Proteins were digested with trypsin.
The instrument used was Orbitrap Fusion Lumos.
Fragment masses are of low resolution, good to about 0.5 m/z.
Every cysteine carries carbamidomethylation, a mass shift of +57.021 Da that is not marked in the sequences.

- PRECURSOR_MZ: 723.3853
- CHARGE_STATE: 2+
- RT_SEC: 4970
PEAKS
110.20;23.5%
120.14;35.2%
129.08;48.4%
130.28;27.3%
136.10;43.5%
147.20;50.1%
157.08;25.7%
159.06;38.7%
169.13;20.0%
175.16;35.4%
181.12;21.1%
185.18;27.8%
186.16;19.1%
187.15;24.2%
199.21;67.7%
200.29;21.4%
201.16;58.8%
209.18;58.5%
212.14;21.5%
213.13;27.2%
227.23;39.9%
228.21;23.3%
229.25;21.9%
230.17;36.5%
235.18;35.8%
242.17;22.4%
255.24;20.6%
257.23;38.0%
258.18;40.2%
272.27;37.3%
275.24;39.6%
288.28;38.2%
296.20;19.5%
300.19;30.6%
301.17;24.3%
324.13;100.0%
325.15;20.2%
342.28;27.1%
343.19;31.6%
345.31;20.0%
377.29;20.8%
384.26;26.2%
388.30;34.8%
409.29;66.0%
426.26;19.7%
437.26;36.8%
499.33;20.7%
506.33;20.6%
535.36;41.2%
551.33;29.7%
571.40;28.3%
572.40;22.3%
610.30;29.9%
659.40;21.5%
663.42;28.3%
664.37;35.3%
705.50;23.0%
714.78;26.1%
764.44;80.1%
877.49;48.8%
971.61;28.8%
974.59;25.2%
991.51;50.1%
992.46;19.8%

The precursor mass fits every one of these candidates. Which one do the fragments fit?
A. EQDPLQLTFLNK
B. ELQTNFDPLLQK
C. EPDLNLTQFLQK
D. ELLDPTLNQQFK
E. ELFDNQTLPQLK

Answer: C (EPDLNLTQFLQK).

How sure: 99%
Matched peaks:
y1 +K: 147.20
y2 +Q: 275.24
y3 +L: 388.30
y4 +F: 535.36
y5 +Q: 663.42
y6 +T: 764.44
y7 +L: 877.49
y8 +N: 991.51
y10 2+ +DL: 610.30
b2 +EP: 227.23
b3 +D: 342.28
y1-H2O: 129.08
y2-H2O: 257.23
y8-NH3: 974.59
b2-H2O: 209.18
b3-H2O: 324.13
b4-H2O: 437.26
b5-H2O: 551.33
b6-H2O: 664.37
a2: 199.21
imm(F): 120.14
y8 isotope: 992.46